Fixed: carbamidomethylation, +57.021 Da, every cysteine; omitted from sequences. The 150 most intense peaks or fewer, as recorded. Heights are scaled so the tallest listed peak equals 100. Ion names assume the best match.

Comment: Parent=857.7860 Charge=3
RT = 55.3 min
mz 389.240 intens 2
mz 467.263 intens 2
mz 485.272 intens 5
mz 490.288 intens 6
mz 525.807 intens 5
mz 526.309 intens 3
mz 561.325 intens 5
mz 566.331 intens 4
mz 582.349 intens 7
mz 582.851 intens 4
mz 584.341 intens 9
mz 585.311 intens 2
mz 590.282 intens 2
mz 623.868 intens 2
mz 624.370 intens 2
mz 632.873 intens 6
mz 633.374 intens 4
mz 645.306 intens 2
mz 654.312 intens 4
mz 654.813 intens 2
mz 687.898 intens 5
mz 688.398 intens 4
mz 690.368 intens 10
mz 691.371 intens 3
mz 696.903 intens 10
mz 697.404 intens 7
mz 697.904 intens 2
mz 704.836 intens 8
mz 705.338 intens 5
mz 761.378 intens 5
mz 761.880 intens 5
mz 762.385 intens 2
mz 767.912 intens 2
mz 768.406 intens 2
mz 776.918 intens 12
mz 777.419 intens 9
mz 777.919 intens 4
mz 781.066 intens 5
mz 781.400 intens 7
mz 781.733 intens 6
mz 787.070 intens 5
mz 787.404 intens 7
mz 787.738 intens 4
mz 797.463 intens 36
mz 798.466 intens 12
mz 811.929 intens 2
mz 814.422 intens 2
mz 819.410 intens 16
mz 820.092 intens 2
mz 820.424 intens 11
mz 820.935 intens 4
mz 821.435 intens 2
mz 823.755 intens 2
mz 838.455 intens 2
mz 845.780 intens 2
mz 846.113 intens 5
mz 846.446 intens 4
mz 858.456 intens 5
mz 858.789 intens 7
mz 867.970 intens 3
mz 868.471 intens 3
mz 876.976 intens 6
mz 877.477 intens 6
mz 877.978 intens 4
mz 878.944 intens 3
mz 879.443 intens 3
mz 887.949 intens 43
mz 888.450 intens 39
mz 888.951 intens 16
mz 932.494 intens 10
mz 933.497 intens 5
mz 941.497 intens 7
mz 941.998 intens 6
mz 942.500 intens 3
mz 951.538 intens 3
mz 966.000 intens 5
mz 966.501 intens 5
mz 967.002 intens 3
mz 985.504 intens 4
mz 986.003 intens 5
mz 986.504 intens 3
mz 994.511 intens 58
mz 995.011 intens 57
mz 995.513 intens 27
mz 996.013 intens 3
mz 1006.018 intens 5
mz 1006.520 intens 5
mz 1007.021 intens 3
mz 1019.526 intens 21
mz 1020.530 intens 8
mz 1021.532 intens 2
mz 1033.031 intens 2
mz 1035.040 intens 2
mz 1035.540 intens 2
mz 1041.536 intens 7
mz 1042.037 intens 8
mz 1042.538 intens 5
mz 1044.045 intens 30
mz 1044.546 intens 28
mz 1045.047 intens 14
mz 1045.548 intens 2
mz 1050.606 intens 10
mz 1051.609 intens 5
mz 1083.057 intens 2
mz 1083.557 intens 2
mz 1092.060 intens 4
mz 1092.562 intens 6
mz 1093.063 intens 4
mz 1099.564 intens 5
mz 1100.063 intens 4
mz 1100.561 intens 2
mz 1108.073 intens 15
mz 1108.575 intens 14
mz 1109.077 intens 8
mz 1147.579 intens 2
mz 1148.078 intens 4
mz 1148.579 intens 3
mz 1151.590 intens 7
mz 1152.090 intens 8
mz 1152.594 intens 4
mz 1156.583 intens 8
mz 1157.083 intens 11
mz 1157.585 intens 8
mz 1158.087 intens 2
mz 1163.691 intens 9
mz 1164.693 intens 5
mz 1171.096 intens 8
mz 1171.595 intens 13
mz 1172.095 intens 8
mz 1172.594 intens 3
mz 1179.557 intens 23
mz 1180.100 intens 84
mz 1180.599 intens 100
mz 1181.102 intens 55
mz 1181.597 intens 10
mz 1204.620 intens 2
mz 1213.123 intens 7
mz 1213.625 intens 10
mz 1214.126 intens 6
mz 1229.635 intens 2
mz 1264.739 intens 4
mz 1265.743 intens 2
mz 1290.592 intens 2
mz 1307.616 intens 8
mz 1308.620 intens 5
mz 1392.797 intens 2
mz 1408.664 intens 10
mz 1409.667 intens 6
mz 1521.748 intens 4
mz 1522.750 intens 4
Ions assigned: y3 (389.24), b5-H2O (467.26), b5 (485.27), y4 (490.29), b11^2 (525.81), b11^2+i (526.31), y5 (561.33), b6-H2O (566.33), b12^2 (582.35), b12^2+i (582.85), b6 (584.34), y10^2 (590.28), b13-H2O^2 (623.87), b13-H2O^2+i (624.37), b13^2 (632.87), b13^2+i (633.37), y11-H2O^2 (645.31), y11^2 (654.31), y11^2+i (654.81), b14-H2O^2 (687.90), b14-H2O^2+i (688.40), y6 (690.37), y6+i (691.37), b14^2 (696.90), b14^2+i (697.40), b14^2+2i (697.90), y12^2 (704.84), y12^2+i (705.34), y13^2 (761.38), y13^2+i (761.88), y13^2+2i (762.39), b15-H2O^2 (767.91), b15-NH3^2 (768.41), b15^2 (776.92), b15^2+i (777.42), b15^2+2i (777.92), y22^3 (787.07), y22^3+i (787.40), y22^3+2i (787.74), b8 (797.46), b8+i (798.47), y7 (819.41), y23^3 (820.09), b17-H2O^2 (867.97), b17-H2O^2+i (868.47), b17^2 (876.98), b17^2+i (877.48), b17^2+2i (877.98), y16-H2O^2 (878.94), y16-H2O^2+i (879.44), y16^2 (887.95), y16^2+i (888.45), y16^2+2i (888.95), y8 (932.49), y8+i (933.50), b18^2 (941.50), b18^2+i (942.00), b18^2+2i (942.50), b10 (951.54), y17^2 (966.00), y17^2+i (966.50), y17^2+2i (967.00), y18-H2O^2 (985.50), y18-H2O^2+i (986.00), y18-H2O^2+2i (986.50), y18^2 (994.51), y18^2+i (995.01), y18^2+2i (995.51), y18^2+3i (996.01), b19^2 (1006.02), b19^2+i (1006.52), b19^2+2i (1007.02), y9 (1019.53), y9+i (1020.53), y9+2i (1021.53), b20-NH3^2 (1033.03), y19-H2O^2 (1035.04), y19-H2O^2+i (1035.54), b20^2 (1041.54), b20^2+i (1042.04), b20^2+2i (1042.54), y19^2 (1044.05), y19^2+i (1044.55), y19^2+2i (1045.05), y19^2+3i (1045.55), b11 (1050.61), b11+i (1051.61), b21-H2O^2 (1083.06), b21-H2O^2+i (1083.56), b21^2 (1092.06), b21^2+i (1092.56), b21^2+2i (1093.06), y20-NH3^2 (1099.56), y20-NH3^2+i (1100.06), y20-NH3^2+2i (1100.56), y20^2 (1108.07), y20^2+i (1108.58), y20^2+2i (1109.08), b22-H2O^2 (1147.58), b22-H2O^2+i (1148.08), b22-H2O^2+2i (1148.58), y21^2 (1151.59), y21^2+i (1152.09), y21^2+2i (1152.59), b22^2 (1156.58), b22^2+i (1157.08), b22^2+2i (1157.59), b22^2+3i (1158.09), b12 (1163.69), b12+i (1164.69), y22-H2O^2 (1171.10), y22-NH3^2 (1171.60), y22-NH3^2+i (1172.10), y22-NH3^2+2i (1172.59), y10 (1179.56), y22^2 (1180.10), y22^2+i (1180.60), y22^2+2i (1181.10), y22^2+3i (1181.60), b23-NH3^2 (1204.62), b23^2 (1213.12), b23^2+i (1213.63), b23^2+2i (1214.13), y23^2 (1229.64), b13 (1264.74), b13+i (1265.74), y11-NH3 (1290.59), y11 (1307.62), y11+i (1308.62), b14 (1392.80), y12 (1408.66), y12+i (1409.67), y13 (1521.75), y13+i (1522.75)
Best hit: LVGSQVGRPGVLTQCSLEEATELK (confidence 99%)
Modified residues: only the fixed ones; Precursor error: -0.5 ppm; Backbone bonds with an ion: 22 of 23; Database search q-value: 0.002; Residues whose order the peaks leave open: P9-G10

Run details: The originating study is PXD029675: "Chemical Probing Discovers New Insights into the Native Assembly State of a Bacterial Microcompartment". This one is from Salmonella enterica subsp. enterica serovar Typhimurium str. LT2. Recorded for this sample: strain: LT2; treatment: DSSO cross-linker. Cleaved with trypsin. Spectra were recorded on Orbitrap Fusion Lumos using CID fragmentation.